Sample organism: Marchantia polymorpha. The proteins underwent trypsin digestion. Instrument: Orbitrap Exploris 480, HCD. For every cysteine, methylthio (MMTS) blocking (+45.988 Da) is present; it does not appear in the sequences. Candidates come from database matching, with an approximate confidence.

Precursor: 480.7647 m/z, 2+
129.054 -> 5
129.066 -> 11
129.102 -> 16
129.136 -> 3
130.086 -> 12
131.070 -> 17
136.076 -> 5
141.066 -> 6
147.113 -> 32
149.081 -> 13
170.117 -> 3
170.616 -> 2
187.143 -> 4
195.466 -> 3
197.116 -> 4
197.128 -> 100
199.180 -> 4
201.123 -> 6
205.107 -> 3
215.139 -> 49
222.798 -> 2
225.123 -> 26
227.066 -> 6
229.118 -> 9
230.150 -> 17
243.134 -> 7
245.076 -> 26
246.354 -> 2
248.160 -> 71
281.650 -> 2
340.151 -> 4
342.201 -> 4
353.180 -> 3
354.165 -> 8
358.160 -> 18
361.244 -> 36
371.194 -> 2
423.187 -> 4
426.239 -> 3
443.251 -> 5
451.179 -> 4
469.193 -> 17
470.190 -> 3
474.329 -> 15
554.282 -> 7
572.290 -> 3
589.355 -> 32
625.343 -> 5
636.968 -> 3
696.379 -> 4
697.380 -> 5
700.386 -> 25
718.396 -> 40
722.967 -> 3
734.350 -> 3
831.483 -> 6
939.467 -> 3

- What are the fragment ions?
  147.113 (y1); 248.160 (y2); 361.244 (y3); 474.329 (y4); 589.355 (y5); 718.396 (y6); 831.483 (y7); 243.134 (b2); 129.102 (y1-H2O); 130.086 (y1-NH3); 230.150 (y2-H2O); 700.386 (y6-H2O); 225.123 (b2-H2O); 354.165 (b3-H2O); 469.193 (b4-H2O); 215.139 (a2); 201.123 (int DL-CO); 227.066 (int ED-H2O); 229.118 (int DL); 245.076 (int ED); 340.151 (int LED-H2O); 342.201 (int DLL); 358.160 (int LED); 443.251 (int DLLT)

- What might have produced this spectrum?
  ELEDLLTK
Reliability: firm
Other contenders: none